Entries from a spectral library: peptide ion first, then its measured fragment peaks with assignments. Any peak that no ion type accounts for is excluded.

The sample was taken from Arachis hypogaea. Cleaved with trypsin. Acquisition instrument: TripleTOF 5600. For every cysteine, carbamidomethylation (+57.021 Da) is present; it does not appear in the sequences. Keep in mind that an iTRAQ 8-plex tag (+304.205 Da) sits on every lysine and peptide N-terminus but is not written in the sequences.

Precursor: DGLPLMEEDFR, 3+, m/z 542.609
m/z 104.050 intensidad 136 immonium M
m/z 158.089 intensidad 180 y1-NH3+
m/z 175.116 intensidad 418 y1+
m/z 305.212 intensidad 328 whole tag
m/z 322.185 intensidad 1000 y2+
m/z 420.235 intensidad 724 b1+
m/z 477.253 intensidad 895 b2+
m/z 562.351 intensidad 373 a3+
m/z 566.250 intensidad 192 y4+
m/z 590.343 intensidad 804 b3+
m/z 695.303 intensidad 254 y5+
m/z 800.474 intensidad 145 b5+
m/z 826.349 intensidad 433 y6+
Est. probability: 0.99